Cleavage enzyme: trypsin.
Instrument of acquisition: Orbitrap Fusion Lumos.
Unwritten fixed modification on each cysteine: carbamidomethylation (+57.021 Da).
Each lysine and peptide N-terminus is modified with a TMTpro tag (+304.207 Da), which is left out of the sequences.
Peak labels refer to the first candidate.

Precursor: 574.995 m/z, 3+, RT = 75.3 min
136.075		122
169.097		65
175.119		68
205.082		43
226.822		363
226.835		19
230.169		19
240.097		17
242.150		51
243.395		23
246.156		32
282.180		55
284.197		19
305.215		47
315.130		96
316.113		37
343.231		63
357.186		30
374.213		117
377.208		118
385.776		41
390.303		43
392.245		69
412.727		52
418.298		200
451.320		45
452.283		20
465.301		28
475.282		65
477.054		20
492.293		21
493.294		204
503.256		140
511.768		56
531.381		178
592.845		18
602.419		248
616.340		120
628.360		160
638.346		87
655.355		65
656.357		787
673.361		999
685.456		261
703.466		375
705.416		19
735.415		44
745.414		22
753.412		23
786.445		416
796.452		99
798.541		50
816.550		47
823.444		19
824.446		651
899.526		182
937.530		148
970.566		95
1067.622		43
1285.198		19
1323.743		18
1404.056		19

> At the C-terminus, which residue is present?
R, arginine.

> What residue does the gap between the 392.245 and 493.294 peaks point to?
Gap of 101.049 observed, consistent with residue mass 101.048 for threonine (T).

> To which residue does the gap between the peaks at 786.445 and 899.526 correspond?
Taking the difference yields 113.081, in agreement with leucine or isoleucine (L/I), residue mass 113.084.

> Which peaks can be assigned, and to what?
136.08	imm Y
169.10	int. PA
175.12	y1
246.16	y2
282.18	int. PAL
284.20	int. LLG
305.22	cleaved tag
357.19	y3-NH3
374.21	y3
392.25	b1
452.28	int. PALLG
465.30	a2
475.28	b2-H2O
493.29	b2
503.26	y4
616.34	y5
628.36	a3
638.35	b3-H2O
655.36	y6-H2O
656.36	b3
673.36	y6
753.41	b4
786.45	y7
796.45	a5
824.45	b5
899.53	y8
937.53	b6
970.57	y9
1067.62	y10

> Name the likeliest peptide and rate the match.
STYPALLGLEQAR (confidence 99%)

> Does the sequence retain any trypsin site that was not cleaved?
There are none.

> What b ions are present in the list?
b1, b2, b3, b4, b5 and b6.